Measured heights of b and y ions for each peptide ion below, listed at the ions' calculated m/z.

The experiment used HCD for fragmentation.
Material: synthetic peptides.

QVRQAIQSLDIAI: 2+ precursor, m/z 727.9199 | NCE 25
(132.102,2) y1
(203.139,8) y2
(228.134,1) b2
(316.223,2) y3
(348.711,1) b6++
(384.235,1) b3
(412.741,5) b7++
(431.250,1) y4
(456.257,9) b8++
(512.294,1) b4
(512.799,4) b9++
(544.334,1) y5
(570.312,100) b10++
(583.331,4) b5
(626.854,15) b11++
(631.366,1) y6
(662.373,10) b12++
(696.415,10) b6
(759.425,1) y7
(824.474,8) b7
(911.506,2) b8
(1024.590,5) b9
(1139.617,15) b10
(1227.706,1) y11
(1252.701,4) b11
(1323.738,1) b12

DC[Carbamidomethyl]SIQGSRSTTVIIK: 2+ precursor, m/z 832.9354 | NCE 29
(147.113,100) y1
(260.197,99) y2
(373.281,21) y3
(597.264,69) b11++
(646.799,39) b12++
(703.341,21) b13++
(775.422,98) y14++
(1292.590,85) b12
(1405.674,89) b13
(1518.758,65) b14

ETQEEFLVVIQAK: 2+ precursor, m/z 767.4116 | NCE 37
(147.113,28) y1
(218.150,45) y2
(231.098,8) b2
(346.208,55) y3
(359.156,13) b3
(459.293,100) y4
(459.295,100) y8++
(488.199,12) b4
(558.361,83) y5
(588.337,15) y10++
(617.241,7) b5
(657.429,55) y6
(770.513,37) y7
(917.582,30) y8
(1046.625,18) y9
(1175.667,13) y10

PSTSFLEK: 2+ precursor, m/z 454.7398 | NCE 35
(147.113,100) y1
(185.092,40) b2
(276.155,23) y2
(389.239,18) y3
(406.213,9) y7++
(520.240,9) b5
(623.340,14) y5
(633.324,7) b6
(724.388,40) y6
(811.420,72) y7

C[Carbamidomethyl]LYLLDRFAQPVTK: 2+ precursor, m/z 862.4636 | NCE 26
(147.113,11) y1
(248.160,44) y2
(274.122,16) b2
(347.229,1) y3
(437.185,20) b3
(444.282,99) y4
(473.777,1) y8++
(550.269,10) b4
(572.340,7) y5
(576.797,1) b9++
(640.826,17) b10++
(643.377,2) y6
(644.375,4) y11++
(663.353,2) b5
(689.353,11) b11++
(725.906,10) y12++
(738.887,6) b12++
(778.380,9) b6
(782.448,2) y13++
(789.411,9) b13++
(790.446,4) y7
(934.482,5) b7
(946.547,23) y8
(1061.574,9) y9
(1081.550,7) b8
(1152.587,21) b9
(1174.658,10) y10
(1280.646,100) b10
(1287.742,6) y11
(1450.805,5) y12
(1476.767,21) b12
(1577.814,6) b13

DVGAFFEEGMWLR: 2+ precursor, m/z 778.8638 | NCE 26
(175.119,14) y1
(215.103,22) b2
(272.124,60) b3
(288.203,12) y2
(343.161,62) b4
(474.282,21) y3
(490.230,31) b5
(534.253,6) y8++
(605.323,8) y4
(607.787,16) y9++
(637.298,14) b6
(643.305,3) y10++
(662.344,39) y5
(671.816,12) y11++
(721.350,2) y12++
(766.341,8) b7
(791.387,38) y6
(895.383,5) b8
(920.429,67) y7
(952.405,3) b9
(1067.498,100) y8
(1083.445,3) b10
(1214.566,78) y9
(1269.525,2) b11
(1285.603,7) y10
(1342.625,28) y11
(1382.609,2) b12

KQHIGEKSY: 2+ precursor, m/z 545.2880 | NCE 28
(182.081,79) y1
(257.161,26) b2
(269.113,63) y2
(394.220,30) b3
(397.208,24) y3
(411.235,67) b7++
(417.211,10) y7++
(454.751,100) b8++
(507.304,52) b4
(583.272,59) y5
(693.368,31) b6
(696.356,32) y6
(821.463,53) b7
(833.415,100) y7
(961.474,25) y8